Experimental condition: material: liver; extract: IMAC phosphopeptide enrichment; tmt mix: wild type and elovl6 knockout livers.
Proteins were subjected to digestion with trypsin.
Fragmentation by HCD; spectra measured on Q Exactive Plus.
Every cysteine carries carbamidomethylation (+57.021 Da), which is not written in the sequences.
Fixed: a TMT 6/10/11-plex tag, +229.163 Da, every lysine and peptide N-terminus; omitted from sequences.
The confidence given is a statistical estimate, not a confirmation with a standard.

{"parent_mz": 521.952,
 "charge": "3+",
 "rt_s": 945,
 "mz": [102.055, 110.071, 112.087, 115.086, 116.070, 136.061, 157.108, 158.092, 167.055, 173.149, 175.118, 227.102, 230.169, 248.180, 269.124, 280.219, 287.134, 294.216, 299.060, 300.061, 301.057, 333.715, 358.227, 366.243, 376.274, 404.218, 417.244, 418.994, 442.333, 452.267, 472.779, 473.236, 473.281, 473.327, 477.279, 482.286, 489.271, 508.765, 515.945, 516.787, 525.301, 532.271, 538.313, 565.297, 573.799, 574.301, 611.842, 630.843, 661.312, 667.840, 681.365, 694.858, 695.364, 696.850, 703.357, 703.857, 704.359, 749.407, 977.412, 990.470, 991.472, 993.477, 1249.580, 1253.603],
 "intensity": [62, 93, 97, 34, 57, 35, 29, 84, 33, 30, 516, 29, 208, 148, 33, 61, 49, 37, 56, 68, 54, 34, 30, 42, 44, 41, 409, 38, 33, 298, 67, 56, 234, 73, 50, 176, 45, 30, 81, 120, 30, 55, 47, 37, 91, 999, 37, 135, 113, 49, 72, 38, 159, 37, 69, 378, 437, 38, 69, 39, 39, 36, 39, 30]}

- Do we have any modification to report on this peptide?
  No, none.

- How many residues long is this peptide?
  10 residues in total.

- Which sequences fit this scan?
  KGSGDEDLER
Match probability: 0.99

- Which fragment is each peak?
  102.055,Imm-E
112.087,Imm-R-NH3
157.108,y1-H2O
158.092,y1-NH3
175.118,y1
230.169,intact tag
287.134,y2-NH3
294.216,b1++
366.243,b3++
417.244,y3
452.267,b5++
515.945,prec-H2O+++
516.787,b6++
532.271,y4
565.297,b7-H2O++
574.301,b7++
630.843,b8++
661.312,y5
695.364,b9++
977.412,y9

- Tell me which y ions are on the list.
  y1, y3, y4, y5 and y9.

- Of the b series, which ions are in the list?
  b1, b3, b5, b6, b7, b8 and b9.

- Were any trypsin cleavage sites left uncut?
  Number missed: 1, directly after K1.

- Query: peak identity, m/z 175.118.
  m/z 175.118 represents y1, namely the last residue (R), charge 1+.